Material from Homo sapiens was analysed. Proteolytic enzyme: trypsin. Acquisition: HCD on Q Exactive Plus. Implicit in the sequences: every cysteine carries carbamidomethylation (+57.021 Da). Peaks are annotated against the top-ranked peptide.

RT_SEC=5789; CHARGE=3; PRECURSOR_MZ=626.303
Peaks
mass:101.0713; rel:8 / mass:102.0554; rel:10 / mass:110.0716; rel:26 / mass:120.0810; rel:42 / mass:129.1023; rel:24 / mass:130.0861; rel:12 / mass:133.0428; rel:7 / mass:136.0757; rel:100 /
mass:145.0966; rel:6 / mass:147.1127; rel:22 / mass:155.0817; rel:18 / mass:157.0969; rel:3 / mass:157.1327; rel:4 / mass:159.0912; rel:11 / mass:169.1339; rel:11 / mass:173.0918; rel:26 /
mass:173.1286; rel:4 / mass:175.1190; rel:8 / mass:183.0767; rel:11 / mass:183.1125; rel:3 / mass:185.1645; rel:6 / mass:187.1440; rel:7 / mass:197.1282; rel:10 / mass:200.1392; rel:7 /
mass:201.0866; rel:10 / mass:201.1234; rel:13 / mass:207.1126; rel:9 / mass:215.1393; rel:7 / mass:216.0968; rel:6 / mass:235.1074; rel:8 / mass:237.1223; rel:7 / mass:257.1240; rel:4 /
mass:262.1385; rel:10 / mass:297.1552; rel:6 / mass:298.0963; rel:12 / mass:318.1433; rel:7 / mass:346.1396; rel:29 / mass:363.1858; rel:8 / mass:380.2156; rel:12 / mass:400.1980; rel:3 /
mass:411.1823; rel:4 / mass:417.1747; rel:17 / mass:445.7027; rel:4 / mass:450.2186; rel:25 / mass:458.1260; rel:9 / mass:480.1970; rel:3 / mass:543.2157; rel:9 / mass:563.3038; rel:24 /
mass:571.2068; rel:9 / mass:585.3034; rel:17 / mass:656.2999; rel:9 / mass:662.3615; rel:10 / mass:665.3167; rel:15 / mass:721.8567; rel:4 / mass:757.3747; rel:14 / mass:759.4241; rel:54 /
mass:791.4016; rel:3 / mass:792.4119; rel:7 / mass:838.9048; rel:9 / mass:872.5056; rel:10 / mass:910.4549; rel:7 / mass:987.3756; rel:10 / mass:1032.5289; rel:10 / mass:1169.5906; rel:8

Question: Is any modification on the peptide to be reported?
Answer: No, there is none to report.

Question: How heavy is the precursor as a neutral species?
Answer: 1875.887 Da; that is (m/z − 1.00728) times 3.

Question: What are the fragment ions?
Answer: 147.1127 y(1) +K, 262.1385 y(2) +D, 363.1858 y(3) +T, 450.2186 y(4) +S, 563.3038 y(5) +L, 662.3615 y(6) +V, 759.4241 y(7) +P, 380.2156 y(7)++, 872.5056 y(8) +L, 1032.5289 y(9) +C, 1169.5906 y(10) +H, 585.3034 y(10)++, 665.3167 y(11)++ +C, 721.8567 y(12)++ +L, 757.3747 y(13)++ +A, 838.9048 y(14)++ +Y, 201.0866 b(2) +EA, 129.1023 y(1)-H2O, 130.0861 y(1)-NH3, 656.2999 y(11)-H2O++, 183.0767 b(2)-H2O, 346.1396 b(3)-H2O, 417.1747 b(4)-H2O, 987.3756 b(8)-H2O, 102.0554 a(1), 173.0918 a(2), 169.1339 int. PV-CO, 173.1286 int. LS-CO, 183.1125 int. LS-H2O, 197.1282 int. PV, 201.1234 int. LS, 207.1126 int. AY-CO, 235.1074 int. AY, 298.0963 int. CH, 411.1823 int. LCH, 458.1260 int. CHC, 571.2068 int. LCHC, 110.0716 imm. H, 133.0428 imm. C(cam), 136.0757 imm. Y

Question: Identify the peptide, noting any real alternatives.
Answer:
1. EAYALCHCLPVLSTDK 99%